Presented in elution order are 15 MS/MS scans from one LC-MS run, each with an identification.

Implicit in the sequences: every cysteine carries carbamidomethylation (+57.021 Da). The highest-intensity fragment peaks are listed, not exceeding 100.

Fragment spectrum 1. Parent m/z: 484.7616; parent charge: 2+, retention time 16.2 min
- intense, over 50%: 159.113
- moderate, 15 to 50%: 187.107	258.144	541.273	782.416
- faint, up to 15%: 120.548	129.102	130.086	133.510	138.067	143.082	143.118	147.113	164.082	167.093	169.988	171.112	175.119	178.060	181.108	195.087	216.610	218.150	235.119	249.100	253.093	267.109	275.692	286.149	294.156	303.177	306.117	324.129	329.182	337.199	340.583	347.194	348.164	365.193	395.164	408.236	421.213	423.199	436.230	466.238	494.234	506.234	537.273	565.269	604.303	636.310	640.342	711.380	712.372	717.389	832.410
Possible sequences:
  SVAAVGHEAK (confidence 0.99)
Matched intensity: 71%
Source protein: Cell shape-determining protein MreB (mreB, B4EX30)
Protein's organism: Proteus mirabilis
Residues the ladder does not order: S1-V2, G6-H7
Marked peaks: 159.113 [a2] | 187.107 [b2] | 782.416 [y8] | 541.273 [y5] | 258.144 [b3] | 711.380 [y7] | 329.182 [b4] | 195.087 [GH internal] | 324.129 [GHE internal] | 640.342 [y6] | 267.109 [HE internal] | 129.102 [y1-H2O] | 147.113 [y1] | 218.150 [y2] | 423.199 [VGHE internal] | 130.086 [y1-NH3] | 143.118 [VA-CO internal] | 365.193 [AVGH internal] | 294.156 [VGH internal] | 347.194 [y3] | 395.164 [GHEA internal] | 167.093 [GH-CO internal] | 171.112 [VA internal] | 249.100 [HE-H2O internal] | 143.082 [AA internal] | 466.238 [y4-H2O]

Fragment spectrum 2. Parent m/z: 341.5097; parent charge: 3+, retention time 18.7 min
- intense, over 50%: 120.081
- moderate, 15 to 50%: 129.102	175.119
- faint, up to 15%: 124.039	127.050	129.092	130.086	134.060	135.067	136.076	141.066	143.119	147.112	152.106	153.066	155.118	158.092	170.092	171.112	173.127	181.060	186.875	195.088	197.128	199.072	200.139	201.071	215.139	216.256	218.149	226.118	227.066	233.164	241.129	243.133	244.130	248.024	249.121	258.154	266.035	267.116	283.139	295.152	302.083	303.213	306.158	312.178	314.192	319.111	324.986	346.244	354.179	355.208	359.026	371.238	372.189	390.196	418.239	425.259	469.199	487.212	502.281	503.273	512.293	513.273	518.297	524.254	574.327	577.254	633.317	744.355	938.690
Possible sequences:
  FLEDGDKAK (confidence 0.99)
Matched intensity: 45%
Source protein: Translation initiation factor IF-3 (infC, B4ETK7)
Protein's organism: Proteus mirabilis
Residues the ladder does not order: F1-E3, G5-D6
Marked peaks: 120.081 [Imm-F] | 129.102 [y1-H2O] | 130.086 [y1-NH3] | 147.112 [y1] | 233.164 [a2] | 218.149 [y2] | 633.317 [y6] | 346.244 [y3] | 518.297 [y5] | 372.189 [b3-H2O] | 487.212 [b4-H2O] | 200.139 [y2-H2O] | 744.355 [y7-H2O] | 390.196 [b3]

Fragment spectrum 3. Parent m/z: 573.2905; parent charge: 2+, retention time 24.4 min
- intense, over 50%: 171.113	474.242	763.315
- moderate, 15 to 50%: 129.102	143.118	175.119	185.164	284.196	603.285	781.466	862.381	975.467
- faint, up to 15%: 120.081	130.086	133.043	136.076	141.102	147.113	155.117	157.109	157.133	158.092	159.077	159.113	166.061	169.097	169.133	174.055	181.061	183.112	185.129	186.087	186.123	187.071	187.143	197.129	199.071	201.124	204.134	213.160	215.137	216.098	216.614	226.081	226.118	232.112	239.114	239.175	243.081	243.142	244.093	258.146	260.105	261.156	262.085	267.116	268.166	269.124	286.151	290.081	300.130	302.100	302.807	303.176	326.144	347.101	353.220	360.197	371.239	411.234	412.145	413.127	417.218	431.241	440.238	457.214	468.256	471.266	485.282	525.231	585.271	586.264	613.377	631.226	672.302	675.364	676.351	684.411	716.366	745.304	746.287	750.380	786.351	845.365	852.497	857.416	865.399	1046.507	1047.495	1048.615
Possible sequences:
  VALVCEGGGQR (confidence 0.99)
Matched intensity: 62%
Source protein: Patatin-like phospholipase (PMI2420, B4EWA8)
Protein's organism: Proteus mirabilis
Residues the ladder does not order: none
Marked peaks: 763.315 [y7] | 171.113 [b2] | 474.242 [y5] | 862.381 [y8] | 175.119 [y1] | 284.196 [b3] | 143.118 [a2] | 603.285 [y6] | 185.164 [LV-CO internal] | 975.467 [y9] | 1046.507 [y10] | 185.129 [AL internal] | 133.043 [Imm-C(cam)] | 157.133 [AL-CO internal] | 158.092 [y1-NH3] | 746.287 [y7-NH3] | 417.218 [y4] | 457.214 [y5-NH3] | 290.081 [CE internal] | 213.160 [LV internal] | 585.271 [y6-H2O] | 260.105 [VC internal] | 347.101 [CEG internal] | 286.151 [y2-NH3] | 262.085 [CE-CO internal] | 226.081 [EGG-H2O internal] | 187.071 [EG internal] | 244.093 [EGG internal] | 232.112 [VC-CO internal] | 360.197 [y3] | 745.304 [y7-H2O] | 300.130 [GGGQ internal] | 159.077 [EG-CO internal] | 303.176 [y2] | 186.087 [GQ internal] | 157.109 [y1-H2O]

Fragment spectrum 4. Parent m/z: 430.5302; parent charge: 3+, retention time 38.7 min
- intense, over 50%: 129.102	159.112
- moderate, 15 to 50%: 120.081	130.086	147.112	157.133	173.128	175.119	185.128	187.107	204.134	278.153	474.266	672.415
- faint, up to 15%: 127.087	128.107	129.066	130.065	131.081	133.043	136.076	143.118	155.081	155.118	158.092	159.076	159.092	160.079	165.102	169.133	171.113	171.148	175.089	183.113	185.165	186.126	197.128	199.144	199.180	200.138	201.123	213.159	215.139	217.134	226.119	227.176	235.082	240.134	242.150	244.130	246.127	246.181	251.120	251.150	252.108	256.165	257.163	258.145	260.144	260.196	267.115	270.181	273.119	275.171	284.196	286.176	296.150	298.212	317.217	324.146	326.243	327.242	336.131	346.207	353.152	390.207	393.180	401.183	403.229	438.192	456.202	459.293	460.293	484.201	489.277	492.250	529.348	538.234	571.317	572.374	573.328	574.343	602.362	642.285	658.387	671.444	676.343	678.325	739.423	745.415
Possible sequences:
  GAMTNHWVDMK (confidence 0.90)
Matched intensity: 18%
Source protein: Formate dehydrogenase-O, major subunit (fdoG, B4F0S4)
Protein's organism: Proteus mirabilis
Residues the ladder does not order: G1-A2, M3-H6
Marked peaks: 129.102 [y1-H2O] | 147.112 [y1] | 130.086 [y1-NH3] | 278.153 [y2] | 129.066 [b2] | 159.092 [Imm-W] | 492.250 [y4] | 393.180 [y3] | 678.325 [y5] | 260.144 [y2-H2O]
Probably co-isolated: SVVILAAGK (2+), giving 187.107 [b2] | 204.134 [y2] | 275.171 [y3] | 286.176 [b3] | 346.207 [y4] | 459.293 [y5] | 572.374 [y6] | 671.444 [y7]

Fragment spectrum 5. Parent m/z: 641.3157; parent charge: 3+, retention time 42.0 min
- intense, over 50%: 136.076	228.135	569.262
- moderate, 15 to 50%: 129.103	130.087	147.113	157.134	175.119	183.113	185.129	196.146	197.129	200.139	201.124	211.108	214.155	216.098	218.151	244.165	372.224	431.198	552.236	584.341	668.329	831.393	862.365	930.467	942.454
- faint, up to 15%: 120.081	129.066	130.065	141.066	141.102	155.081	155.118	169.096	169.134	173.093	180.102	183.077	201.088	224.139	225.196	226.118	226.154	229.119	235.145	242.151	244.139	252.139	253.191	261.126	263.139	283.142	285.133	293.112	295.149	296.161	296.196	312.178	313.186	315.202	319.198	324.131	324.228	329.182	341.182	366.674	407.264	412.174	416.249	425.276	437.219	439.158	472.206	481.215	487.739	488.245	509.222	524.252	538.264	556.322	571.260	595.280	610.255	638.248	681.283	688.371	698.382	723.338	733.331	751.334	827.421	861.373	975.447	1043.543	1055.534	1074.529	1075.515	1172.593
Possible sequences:
  QLAQDGHEIVYVPCHR (confidence 0.99)
Matched intensity: 38%
Source protein: Glycerol-3-phosphate acyltransferase (plsB, B4EYR5)
Protein's organism: Proteus mirabilis
Residues the ladder does not order: Q1-L2, Q4-H7
Marked peaks: 569.262 [y4] | 136.076 [Imm-Y] | 831.393 [y6] | 175.119 [y1] | 214.155 [a2] | 552.236 [y4-NH3] | 668.329 [y5] | 930.467 [y7] | 431.198 [b8-H2O 2+] | 862.365 [b8-NH3] | 975.447 [b9-NH3] | 224.139 [b2-H2O] | 313.186 [b3] | 472.206 [y3] | 366.674 [b7-H2O 2+] | 1043.543 [y8] | 733.331 [b7-NH3] | 595.280 [b6-H2O] | 439.158 [DGHE internal] | 324.131 [GHE internal] | 312.178 [y2] | 285.133 [y4 2+] | 295.149 [y2-NH3] | 1074.529 [b10-NH3] | 538.264 [b5-H2O] | 296.161 [b3-NH3] | 242.151 [b2] | 488.245 [b9-H2O 2+ iso1] | 487.739 [b9-H2O 2+] | 1172.593 [y9] | 861.373 [b8-H2O]
Probably co-isolated: LNIDENPATAPK (2+), giving 147.113 [y1] | 228.135 [b2] | 244.165 [y2] | 315.202 [y3] | 416.249 [y4] | 584.341 [y6] | 698.382 [y7] | 827.421 [y8] | 942.454 [y9] | 1055.534 [y10]

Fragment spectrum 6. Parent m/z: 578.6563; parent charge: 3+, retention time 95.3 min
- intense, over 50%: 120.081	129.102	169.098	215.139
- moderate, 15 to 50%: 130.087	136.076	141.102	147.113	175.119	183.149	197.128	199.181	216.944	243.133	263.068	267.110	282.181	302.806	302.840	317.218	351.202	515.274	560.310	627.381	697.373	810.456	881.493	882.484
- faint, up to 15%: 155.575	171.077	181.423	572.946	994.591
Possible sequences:
  LESEPALIALHSQLGR (confidence 0.90)
Matched intensity: 26%
Source protein: Ribosomal RNA large subunit methyltransferase K/L (rlmL, B4EVC6)
Protein's organism: Proteus mirabilis
Residues the ladder does not order: L1-E2, S3-I8, S12-G15
Marked peaks: 215.139 [a2] | 175.119 [y1] | 282.181 [PAL internal] | 881.493 [y8] | 697.373 [y6] | 243.133 [b2] | 560.310 [y5] | 810.456 [y7]

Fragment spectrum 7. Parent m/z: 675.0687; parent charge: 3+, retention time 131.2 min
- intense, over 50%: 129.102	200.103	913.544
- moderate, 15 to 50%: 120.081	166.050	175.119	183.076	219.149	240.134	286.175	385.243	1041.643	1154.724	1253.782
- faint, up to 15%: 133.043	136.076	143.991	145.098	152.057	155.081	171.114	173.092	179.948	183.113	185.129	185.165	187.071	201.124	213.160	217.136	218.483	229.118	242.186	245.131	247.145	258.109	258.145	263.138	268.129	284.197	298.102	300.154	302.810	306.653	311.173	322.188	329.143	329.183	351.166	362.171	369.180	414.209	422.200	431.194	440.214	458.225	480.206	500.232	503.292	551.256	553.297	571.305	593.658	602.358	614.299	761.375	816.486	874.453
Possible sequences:
  AQEGVTAIVIKPTLVGSLAR (confidence 0.99)
Matched intensity: 45%
Source protein: o-succinylbenzoate synthase (menC, B4EZ39)
Protein's organism: Proteus mirabilis
Residues the ladder does not order: A1-Q2, G4-I8, T13-L14, G16-A19
Marked peaks: 913.544 [y9] | 200.103 [b2] | 183.076 [b2-NH3] | 1041.643 [y10] | 1154.724 [y11] | 1253.782 [y12] | 286.175 [TAI internal] | 175.119 [y1] | 385.243 [VTAI internal] | 240.134 [GVT-H2O internal] | 284.197 [AIV internal] | 503.292 [y5] | 329.183 [GVTA internal] | 258.145 [GVT internal] | 602.358 [y6] | 816.486 [y8] | 329.143 [b3]

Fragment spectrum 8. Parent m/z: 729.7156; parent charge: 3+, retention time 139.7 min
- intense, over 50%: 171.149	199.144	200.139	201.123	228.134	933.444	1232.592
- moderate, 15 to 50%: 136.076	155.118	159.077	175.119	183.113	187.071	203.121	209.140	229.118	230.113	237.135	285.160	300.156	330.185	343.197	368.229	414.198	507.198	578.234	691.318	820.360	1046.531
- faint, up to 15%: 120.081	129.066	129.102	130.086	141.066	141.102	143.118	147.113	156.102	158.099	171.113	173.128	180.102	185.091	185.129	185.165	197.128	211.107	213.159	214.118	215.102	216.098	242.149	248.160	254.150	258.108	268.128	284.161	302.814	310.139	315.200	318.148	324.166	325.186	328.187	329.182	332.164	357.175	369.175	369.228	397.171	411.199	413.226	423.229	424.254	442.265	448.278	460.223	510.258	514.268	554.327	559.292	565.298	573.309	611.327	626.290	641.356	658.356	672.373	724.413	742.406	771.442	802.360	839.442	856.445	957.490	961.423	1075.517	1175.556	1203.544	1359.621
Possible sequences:
  VVMVTGALVDSGTTNTSSVHVL (confidence 0.90)
Matched intensity: 18%
Source protein: Pyruvate kinase (pykF, B4EWN5)
Protein's organism: Proteus mirabilis
Residues the ladder does not order: V4-A7, V9-T13, S18-V19, H20-L22
Marked peaks: 171.149 [a2] | 199.144 [b2] | 368.229 [y3] | 330.185 [b3] | 641.356 [y6] | 856.445 [y8] | 839.442 [y8-NH3] | 658.356 [b7] | 742.406 [y7] | 724.413 [y7-H2O] | 554.327 [y5] | 213.159 [y2-H2O] | 957.490 [y9] | 771.442 [b8]
Probably co-isolated: NIGEILELAGCDR (2+), giving 175.119 [y1] | 228.134 [b2] | 414.198 [b4] | 507.198 [y4] | 578.234 [y5] | 691.318 [y6] | 820.360 [y7] | 933.444 [y8] | 1046.531 [y9] | 1232.592 [y11]

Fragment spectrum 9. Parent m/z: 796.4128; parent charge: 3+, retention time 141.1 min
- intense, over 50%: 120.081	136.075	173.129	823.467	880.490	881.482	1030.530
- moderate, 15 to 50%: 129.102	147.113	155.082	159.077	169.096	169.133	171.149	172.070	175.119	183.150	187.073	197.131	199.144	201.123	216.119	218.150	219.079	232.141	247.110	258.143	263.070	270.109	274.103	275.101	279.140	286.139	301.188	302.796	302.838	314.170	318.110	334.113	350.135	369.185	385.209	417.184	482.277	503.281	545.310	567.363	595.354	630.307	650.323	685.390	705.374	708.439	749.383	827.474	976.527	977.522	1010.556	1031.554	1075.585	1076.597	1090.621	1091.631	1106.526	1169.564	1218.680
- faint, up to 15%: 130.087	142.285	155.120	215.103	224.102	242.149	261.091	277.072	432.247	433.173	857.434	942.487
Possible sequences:
  RPDLIIDGPLQYDAAVM(ox)ADVAK (confidence 0.99)
Matched intensity: 41%
Source protein: Phosphate acetyltransferase (pta, B4EZE0)
Protein's organism: Proteus mirabilis
Residues the ladder does not order: R1-D3, Y12-A15, D19-V20
Marked peaks: 880.490 [b8] | 136.075 [Imm-Y] | 823.467 [b7] | 286.139 [IDG internal] | 129.102 [y1-H2O] | 595.354 [b5] | 201.123 [y2-NH3] | 369.185 [b3] | 977.522 [b9] | 147.113 [y1] | 650.323 [y6] | 749.383 [y7] | 1169.564 [y11] | 503.281 [y5] | 1091.631 [b10 iso1] | 708.439 [b6] | 1218.680 [b11] | 482.277 [b4] | 218.150 [y2] | 1090.621 [b10] | 350.135 [YDA internal] | 270.109 [DGP internal] | 567.363 [a5] | 685.390 [y7-CH4SO] | 433.173 [VM(ox)AD internal] | 942.487 [y10-CH4SO] | 432.247 [y4] | 130.087 [y1-NH3] | 242.149 [AAV internal]
Probably co-isolated: VVDAMVASITESLQK (2+), giving 199.144 [b2] | 314.170 [b3] | 385.209 [b4] | 705.374 [y6] | 976.527 [y9]

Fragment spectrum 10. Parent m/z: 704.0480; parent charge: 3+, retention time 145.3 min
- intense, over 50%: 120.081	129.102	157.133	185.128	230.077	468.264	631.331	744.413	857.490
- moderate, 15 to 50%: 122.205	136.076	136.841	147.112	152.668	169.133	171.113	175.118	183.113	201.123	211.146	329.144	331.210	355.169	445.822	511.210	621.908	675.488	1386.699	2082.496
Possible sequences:
  LAIDNVVEDNGLLIYHGVR (confidence 0.90)
Matched intensity: 57%
Source protein: RNA polymerase-associated protein RapA (rapA, B4F2H6)
Protein's organism: Proteus mirabilis
Residues the ladder does not order: L1-A2, I3-L12, G17-V18
Marked peaks: 157.133 [a2] | 185.128 [b2] | 230.077 [DN internal] | 631.331 [y5] | 744.413 [y6] | 468.264 [y4] | 857.490 [y7] | 136.076 [Imm-Y] | 331.210 [y3] | 171.113 [GL internal] | 175.118 [y1] | 329.144 [DNV internal]

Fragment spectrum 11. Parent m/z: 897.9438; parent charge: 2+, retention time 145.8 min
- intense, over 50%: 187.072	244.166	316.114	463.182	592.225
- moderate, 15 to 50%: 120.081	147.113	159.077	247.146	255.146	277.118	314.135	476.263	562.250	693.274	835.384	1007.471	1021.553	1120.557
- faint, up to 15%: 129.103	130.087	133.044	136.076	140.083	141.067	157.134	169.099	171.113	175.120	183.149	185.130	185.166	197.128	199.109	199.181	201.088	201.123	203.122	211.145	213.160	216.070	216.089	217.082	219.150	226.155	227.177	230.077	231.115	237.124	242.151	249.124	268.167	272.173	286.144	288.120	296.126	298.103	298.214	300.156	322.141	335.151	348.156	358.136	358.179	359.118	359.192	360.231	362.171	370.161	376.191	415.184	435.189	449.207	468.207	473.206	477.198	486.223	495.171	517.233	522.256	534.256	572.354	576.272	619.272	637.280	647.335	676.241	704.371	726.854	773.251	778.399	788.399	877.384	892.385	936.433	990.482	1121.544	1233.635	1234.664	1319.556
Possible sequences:
  DAEFVIIATPTDYDPK (confidence 0.99)
Matched intensity: 71%
Source protein: UDP-glucose 6-dehydrogenase (ugd, B4F145)
Protein's organism: Proteus mirabilis
Residues the ladder does not order: D1-A2, P10-T11
Marked peaks: 316.114 [b3] | 592.225 [PTDYD internal] | 244.166 [y2] | 187.072 [b2] | 463.182 [b4] | 120.081 [Imm-F] | 159.077 [a2] | 562.250 [b5] | 835.384 [y7] | 314.135 [PTD internal] | 277.118 [EF internal] | 1007.471 [y9] | 1120.557 [y10] | 147.113 [y1] | 247.146 [FV internal] | 522.256 [y4] | 129.103 [y1-H2O] | 136.076 [Imm-Y] | 219.150 [FV-CO internal] | 199.109 [TP internal] | 936.433 [y8] | 249.124 [EF-CO internal] | 348.156 [AEF internal] | 534.256 [a5] | 415.184 [TPTD internal] | 199.181 [II-CO internal] | 226.155 [y2-H2O] | 171.113 [TP-CO internal] | 185.166 [VI-CO internal] | 213.160 [VI internal] | 495.171 [TDYD internal] | 435.189 [a4] | 201.088 [AE internal] | 359.192 [y3] | 477.198 [PTDY internal] | 300.156 [TPT internal] | 298.103 [b3-H2O] | 185.130 [IA internal] | 637.280 [y5] | 288.120 [a3] | 130.087 [y1-NH3] | 157.134 [IA-CO internal] | 1233.635 [y11] | 298.214 [IIA internal] | 360.231 [FVI internal] | 227.177 [II internal] | 217.082 [TD internal] | 296.126 [PTD-H2O internal] | 619.272 [y5-H2O]

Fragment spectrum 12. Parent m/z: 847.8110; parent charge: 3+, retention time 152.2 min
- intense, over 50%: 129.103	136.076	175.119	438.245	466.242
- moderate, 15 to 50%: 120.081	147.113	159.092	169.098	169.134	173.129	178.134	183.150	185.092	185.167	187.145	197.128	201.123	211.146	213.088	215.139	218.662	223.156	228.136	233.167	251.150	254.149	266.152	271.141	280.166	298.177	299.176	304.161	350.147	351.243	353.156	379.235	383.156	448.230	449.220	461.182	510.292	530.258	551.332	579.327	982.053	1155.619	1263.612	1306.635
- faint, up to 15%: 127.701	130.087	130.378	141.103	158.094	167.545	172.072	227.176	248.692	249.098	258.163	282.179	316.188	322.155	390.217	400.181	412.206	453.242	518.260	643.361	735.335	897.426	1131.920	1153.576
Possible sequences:
  LSQHIPAPLIGEIPYLLRPEER (confidence 0.90)
Matched intensity: 37%
Source protein: ATP-dependent dethiobiotin synthetase BioD (bioD_2, A0A0J1CFJ2)
Protein's organism: Proteus mirabilis
Residues the ladder does not order: L1-S2, Q3-H4, P6-E12, I13-R18, P19-E20
Marked peaks: 466.242 [b4] | 136.076 [Imm-Y] | 438.245 [a4] | 175.119 [y1] | 551.332 [a5] | 173.129 [a2] | 982.053 [y17 2+] | 201.123 [b2] | 579.327 [b5] | 510.292 [PLIGE internal] | 379.235 [IPAP internal] | 304.161 [y2] | 448.230 [b4-H2O] | 1155.619 [y9-NH3] | 266.152 [PAP internal] | 530.258 [y4] | 353.156 [SQH internal] | 643.361 [y10 2+] | 282.179 [IPA internal] | 158.094 [y1-NH3]

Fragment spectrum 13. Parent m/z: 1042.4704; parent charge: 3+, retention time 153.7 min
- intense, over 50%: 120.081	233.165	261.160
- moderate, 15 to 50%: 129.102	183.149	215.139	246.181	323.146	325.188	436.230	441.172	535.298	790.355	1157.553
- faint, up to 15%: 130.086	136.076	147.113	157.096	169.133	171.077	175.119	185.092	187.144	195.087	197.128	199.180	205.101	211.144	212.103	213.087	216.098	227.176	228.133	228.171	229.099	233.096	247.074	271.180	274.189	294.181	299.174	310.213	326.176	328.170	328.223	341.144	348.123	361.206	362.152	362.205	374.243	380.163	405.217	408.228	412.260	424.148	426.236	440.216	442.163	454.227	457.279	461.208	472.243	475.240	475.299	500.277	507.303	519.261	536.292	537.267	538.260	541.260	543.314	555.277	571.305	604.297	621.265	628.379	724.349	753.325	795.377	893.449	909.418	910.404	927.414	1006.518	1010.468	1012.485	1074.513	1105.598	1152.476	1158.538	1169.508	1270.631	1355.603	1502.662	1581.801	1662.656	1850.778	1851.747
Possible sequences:
  FLITMDPLNTETSCFWQNHGEENDVK (confidence 0.99)
Matched intensity: 49%
Source protein: Formate dehydrogenase-O, major subunit (fdoG, B4F0S4)
Protein's organism: Proteus mirabilis
Residues the ladder does not order: F1-L2, M5-E11, T12-C14, Q17-N18, G20-E21, E22-N23
Marked peaks: 233.165 [a2] | 261.160 [b2] | 120.081 [Imm-F] | 325.188 [PLN internal] | 790.355 [y7] | 246.181 [y2] | 129.102 [y1-H2O] | 348.123 [TMD internal] | 927.414 [y8] | 147.113 [y1] | 374.243 [b3] | 1355.603 [y11] | 909.418 [y8-H2O] | 457.279 [b4-H2O] | 461.208 [ITMD internal] | 130.086 [y1-NH3] | 555.277 [PLNTE internal] | 440.216 [DPLN internal] | 426.236 [PLNT internal] | 328.223 [LIT internal] | 310.213 [LIT-H2O internal] | 228.171 [y2-H2O] | 361.206 [y3] | 604.297 [y5] | 1850.778 [y15] | 1169.508 [y10] | 475.299 [b4] | 1152.476 [y10-NH3] | 1502.662 [y12] | 910.404 [y8-NH3]

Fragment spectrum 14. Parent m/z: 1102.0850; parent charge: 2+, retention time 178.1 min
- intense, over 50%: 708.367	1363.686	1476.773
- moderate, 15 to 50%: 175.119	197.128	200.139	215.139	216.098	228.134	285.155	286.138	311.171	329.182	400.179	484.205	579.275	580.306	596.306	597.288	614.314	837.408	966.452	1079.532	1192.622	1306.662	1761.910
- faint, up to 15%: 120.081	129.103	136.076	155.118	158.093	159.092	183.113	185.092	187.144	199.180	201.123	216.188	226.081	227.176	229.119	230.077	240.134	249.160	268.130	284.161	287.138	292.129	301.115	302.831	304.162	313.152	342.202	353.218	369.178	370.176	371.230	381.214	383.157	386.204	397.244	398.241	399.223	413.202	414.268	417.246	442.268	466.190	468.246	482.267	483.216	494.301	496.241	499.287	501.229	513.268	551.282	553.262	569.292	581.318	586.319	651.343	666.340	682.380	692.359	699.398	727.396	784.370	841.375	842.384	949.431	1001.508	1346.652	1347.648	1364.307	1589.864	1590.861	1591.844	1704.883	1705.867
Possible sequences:
  ITNLGDIIGNLIEEGAYIER (confidence 0.99)
Matched intensity: 75%
Source protein: DNA gyrase subunit B (gyrB, B4F0U8)
Protein's organism: Proteus mirabilis
Residues the ladder does not order: I1-T2
Marked peaks: 1363.686 [y12] | 1476.773 [y13] | 708.367 [y6] | 329.182 [b3] | 175.119 [y1] | 311.171 [b3-H2O] | 966.452 [y8] | 837.408 [y7] | 1079.532 [y9] | 228.134 [NL internal] | 614.314 [b6] | 400.179 [NLGD internal] | 200.139 [NL-CO internal] | 1761.910 [y16] | 216.098 [TN internal] | 597.288 [b6-NH3] | 286.138 [LGD internal] | 197.128 [b2-H2O] | 1306.662 [y11] | 215.139 [b2] | 596.306 [b6-H2O] | 580.306 [y4] | 285.155 [NLG internal] | 1192.622 [y10] | 201.123 [DI-CO internal] | 1590.861 [y14 iso1] | 414.268 [a4] | 1589.864 [y14] | 417.246 [y3] | 442.268 [b4] | 399.223 [LGDI internal] | 187.144 [a2] | 304.162 [y2] | 136.076 [Imm-Y] | 727.396 [b7] | 229.119 [DI internal] | 287.138 [y2-NH3] | 398.241 [IIGN internal] | 651.343 [y5] | 499.287 [b5] | 227.176 [II internal] | 1704.883 [y15] | 949.431 [y8-NH3] | 586.319 [a6] | 292.129 [GAY internal] | 199.180 [II-CO internal] | 158.093 [y1-NH3] | 386.204 [TNLG internal] | 699.398 [a7] | 1347.648 [y12-NH3 iso1] | 1346.652 [y12-NH3] | 342.202 [DII internal]

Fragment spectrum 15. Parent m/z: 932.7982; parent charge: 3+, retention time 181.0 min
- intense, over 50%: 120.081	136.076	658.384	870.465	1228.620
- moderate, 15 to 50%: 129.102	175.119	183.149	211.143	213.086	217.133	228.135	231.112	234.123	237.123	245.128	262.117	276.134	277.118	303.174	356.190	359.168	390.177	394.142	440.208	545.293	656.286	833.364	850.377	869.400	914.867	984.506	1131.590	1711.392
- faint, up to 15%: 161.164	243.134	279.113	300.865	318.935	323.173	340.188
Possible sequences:
  NFQFANQLVMFDLPFNPDLLEQR (confidence 0.90)
Matched intensity: 71%
Source protein: RNA polymerase-associated protein RapA (rapA, B4F2H6)
Protein's organism: Proteus mirabilis
Residues the ladder does not order: N1-F2, F4-Q7, L8-L13, P17-D18, L20-E21
Marked peaks: 120.081 [Imm-F] | 1228.620 [y10] | 870.465 [y7] | 658.384 [y5] | 276.134 [FQ internal] | 303.174 [y2] | 984.506 [y8] | 217.133 [PF-CO internal] | 175.119 [y1] | 245.128 [PF internal] | 211.143 [LP internal] | 359.168 [PFN internal] | 850.377 [b7] | 183.149 [LP-CO internal] | 390.177 [b3] | 234.123 [a2] | 394.142 [MFD internal] | 1131.590 [y9] | 356.190 [NQL internal] | 545.293 [y4] | 833.364 [b7-NH3] | 213.086 [PD internal] | 262.117 [b2] | 243.134 [LE internal] | 279.113 [MF internal]

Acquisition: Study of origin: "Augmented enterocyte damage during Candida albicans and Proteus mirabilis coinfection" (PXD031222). Species listed for the study: Candida albicans and Proteus mirabilis HI4320. The study asks why coinfection of enterocytes with Candida albicans and Proteus mirabilis causes more host cell damage than either microbe alone. For proteomics, P. mirabilis was grown in plain cell culture medium (KBM) or in Candida-conditioned KBM (CCM) for 5 h. Bacterial pellets (proteome) and supernatants (secretome) were analysed to compare hemolysin HpmA abundance. The protein sample was treated with trypsin for digestion. The spectra were recorded on Q Exactive HF.